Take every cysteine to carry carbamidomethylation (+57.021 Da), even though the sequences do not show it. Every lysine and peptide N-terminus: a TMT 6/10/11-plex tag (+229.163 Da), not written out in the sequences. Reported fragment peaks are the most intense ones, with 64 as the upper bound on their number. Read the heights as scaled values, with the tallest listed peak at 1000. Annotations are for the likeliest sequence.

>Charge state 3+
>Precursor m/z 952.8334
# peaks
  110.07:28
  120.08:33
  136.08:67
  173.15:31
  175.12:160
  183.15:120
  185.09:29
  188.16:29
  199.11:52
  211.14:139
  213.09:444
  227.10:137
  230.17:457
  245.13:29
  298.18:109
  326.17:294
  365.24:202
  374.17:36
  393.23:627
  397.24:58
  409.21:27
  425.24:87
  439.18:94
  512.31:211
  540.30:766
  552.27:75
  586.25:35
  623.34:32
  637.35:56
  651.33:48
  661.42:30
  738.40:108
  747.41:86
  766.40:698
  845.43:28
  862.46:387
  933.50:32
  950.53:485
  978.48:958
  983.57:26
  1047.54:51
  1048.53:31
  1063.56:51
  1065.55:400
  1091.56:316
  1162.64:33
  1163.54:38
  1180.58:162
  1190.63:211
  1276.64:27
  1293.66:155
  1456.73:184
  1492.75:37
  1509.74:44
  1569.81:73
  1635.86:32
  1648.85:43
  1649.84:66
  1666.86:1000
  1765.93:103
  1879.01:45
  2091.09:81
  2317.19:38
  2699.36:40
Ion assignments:
175.12  y1
661.42  y3
950.53  y5
1065.55  y6
1180.58  y7
1293.66  y8
1456.73  y9
1569.81  y10
1666.86  y11
1765.93  y12
1879.01  y13
2091.09  y15
2317.19  y17
393.23  b1
540.30  b2
637.35  b3
766.40  b4
978.48  b6
1091.56  b7
1190.63  b8
862.46  y4-NH3
933.50  y5-NH3
1047.54  y6-H2O
1048.53  y6-NH3
1276.64  y8-NH3
1648.85  y11-H2O
1649.84  y11-NH3
845.43  b5-H2O
365.24  a1
512.31  a2
738.40  a4
1063.56  a7
1162.64  a8
183.15  int(PL-CO)
185.09  int(PD-CO)
199.11  int(PE-CO)
211.14  int(PL)
213.09  int(PD)
227.10  int(PE)
245.13  int(FP)
326.17  int(PDI)
374.17  int(FPE)
425.24  int(PDIV)
439.18  int(PEPD)
552.27  int(PEPDI)
651.33  int(PEPDIV)
120.08  immonium F
136.08  immonium Y
230.17  tag ion
Plausible peptides: {"YFPEPDIVPLYIDDAW(diox)KER": 0.90}
Modifications: dioxidation on W16
Elemental formula: C129[13C]8H200N26[15N]2O38
Theoretical neutral mass: 2855.4787 Da
Error: -0.1 ppm
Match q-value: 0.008
Precursor neutral mass: 2855.478 Da

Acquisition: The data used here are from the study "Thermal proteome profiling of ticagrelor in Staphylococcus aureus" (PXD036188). Sample: Staphylococcus aureus. Experimental condition: tmt mix: ticagrelor doses and temperatures (2D thermal proteome profiling). enzyme=trypsin. Mass spectrometer used: Q Exactive.